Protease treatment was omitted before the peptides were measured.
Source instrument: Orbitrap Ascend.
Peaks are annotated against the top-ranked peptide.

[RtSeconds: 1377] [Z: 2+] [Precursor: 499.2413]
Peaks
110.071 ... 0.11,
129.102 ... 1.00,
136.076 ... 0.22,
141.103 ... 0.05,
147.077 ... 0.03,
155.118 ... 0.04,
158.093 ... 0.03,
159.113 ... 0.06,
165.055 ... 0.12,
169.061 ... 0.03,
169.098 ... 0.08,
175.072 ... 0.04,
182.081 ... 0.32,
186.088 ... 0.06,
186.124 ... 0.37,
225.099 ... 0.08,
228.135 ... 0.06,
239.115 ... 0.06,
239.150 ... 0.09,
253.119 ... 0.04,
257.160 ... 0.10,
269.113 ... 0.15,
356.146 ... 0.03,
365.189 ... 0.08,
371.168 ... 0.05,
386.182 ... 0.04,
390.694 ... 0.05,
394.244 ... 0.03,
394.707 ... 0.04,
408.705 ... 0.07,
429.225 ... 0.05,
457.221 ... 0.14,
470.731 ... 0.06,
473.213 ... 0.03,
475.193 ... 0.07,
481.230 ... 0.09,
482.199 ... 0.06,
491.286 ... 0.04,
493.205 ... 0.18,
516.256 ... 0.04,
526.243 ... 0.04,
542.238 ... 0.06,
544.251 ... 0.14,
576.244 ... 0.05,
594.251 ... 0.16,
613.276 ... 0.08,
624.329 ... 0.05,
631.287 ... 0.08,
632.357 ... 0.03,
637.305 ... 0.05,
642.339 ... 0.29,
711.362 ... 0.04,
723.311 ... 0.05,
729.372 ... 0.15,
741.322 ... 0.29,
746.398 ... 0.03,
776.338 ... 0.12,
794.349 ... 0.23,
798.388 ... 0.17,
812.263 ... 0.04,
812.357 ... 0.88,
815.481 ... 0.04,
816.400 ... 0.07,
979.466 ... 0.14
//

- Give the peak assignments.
  182.081	y1 +Y
269.113	y2 +S
356.146	y3 +S
493.205	y4 +H
594.251	y5 +T
741.322	y6 +F
371.168	y6 2+
812.357	y7 +A
470.731	y8 2+ +K
186.124	b2 +GK
257.160	b3 +A
642.339	b6 +FTH
729.372	b7 +S
365.189	b7 2+
816.400	b8 +S
408.705	b8 2+
475.193	y4-H2O
576.244	y5-H2O
723.311	y6-H2O
794.349	y7-H2O
169.098	b2-NH3
239.150	b3-H2O
624.329	b6-H2O
711.362	b7-H2O
798.388	b8-H2O
147.077	internal-SS-CO
175.072	internal-SS
225.099	internal-HS
239.115	internal-TH
386.182	internal-FTH
457.221	internal-AFTH
473.213	internal-FTHS
110.071	immonium H
136.076	immonium Y

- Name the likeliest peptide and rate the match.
  GKAFTHSSY, 99%

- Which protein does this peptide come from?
  Zinc finger protein 846 (ZNF846, Q147U1), residues 288 to 296.

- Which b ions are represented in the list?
  b2, b3, b6, b7 and b8.